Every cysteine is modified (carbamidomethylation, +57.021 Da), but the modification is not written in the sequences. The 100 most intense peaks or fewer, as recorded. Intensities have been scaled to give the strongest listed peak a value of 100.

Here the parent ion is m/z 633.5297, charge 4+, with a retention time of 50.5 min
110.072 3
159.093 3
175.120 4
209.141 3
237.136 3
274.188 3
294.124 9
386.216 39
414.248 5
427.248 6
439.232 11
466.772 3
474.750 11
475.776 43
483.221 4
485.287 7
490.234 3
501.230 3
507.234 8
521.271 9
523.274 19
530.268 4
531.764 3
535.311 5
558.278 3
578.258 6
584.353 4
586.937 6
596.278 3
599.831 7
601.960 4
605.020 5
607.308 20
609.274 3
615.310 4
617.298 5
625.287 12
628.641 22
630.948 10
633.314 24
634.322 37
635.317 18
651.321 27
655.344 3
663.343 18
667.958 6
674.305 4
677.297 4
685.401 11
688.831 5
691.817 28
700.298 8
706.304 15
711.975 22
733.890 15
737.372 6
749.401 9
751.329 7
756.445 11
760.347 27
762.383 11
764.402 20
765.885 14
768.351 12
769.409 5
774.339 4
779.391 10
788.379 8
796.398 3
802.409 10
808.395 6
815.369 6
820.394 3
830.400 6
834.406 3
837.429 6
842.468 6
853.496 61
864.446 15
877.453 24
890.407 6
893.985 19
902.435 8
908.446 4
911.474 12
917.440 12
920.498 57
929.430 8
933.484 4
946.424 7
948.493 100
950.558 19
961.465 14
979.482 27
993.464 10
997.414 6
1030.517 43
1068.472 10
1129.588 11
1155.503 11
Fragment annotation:
- 175.12: y(1) +R
- 386.22: y(4) +PGG
- 523.27: y(5) +H
- 779.39: y(7) +QQ
- 908.45: y(8) +E
- 1068.47: y(9) +C
- 1155.50: y(10) +S
- 578.26: y(10) 2+
- 691.82: y(13) 2+ +GGL
- 760.35: y(14) 2+ +H
- 507.23: y(14) 3+
- 630.95: y(17) 3+ +DQQ
- 711.98: y(19) 3+ +NE
- 605.02: y(21) 4+ +PW
- 751.33: y(14)-H2O 2+
- 815.37: y(15)-H2O 2+
- 110.07: imm H
- 159.09: imm W
Ranking: {"NPWNEDQQHGGLSCEQQHPGGR": "99%"}
Monoisotopic mass: 2530.0792 Da
Explained intensity: 18%
Source protein: Microneme protein 2 (BN1205_047640, A0A0F7UZH2)
Residues: 496-517
Taxon: Toxoplasma gondii
Precursor neutral mass: 2530.090 Da

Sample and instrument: Organisms in this study: Homo sapiens and Toxoplasma gondii RH. Sample details: strain: RH AP2XII-1 mAID / AP2XI-2 mAID; material: infected human foreskin fibroblast cells; genotype: AP2XII-1 and AP2XI-2 conditional double knockdown (auxin-inducible degron); treatment: indole-3-acetic acid (AP2 depletion); time: 48 h; medium: DMEM with 10% fetal bovine serum. Cleavage enzyme: trypsin. Run on Q Exactive HF.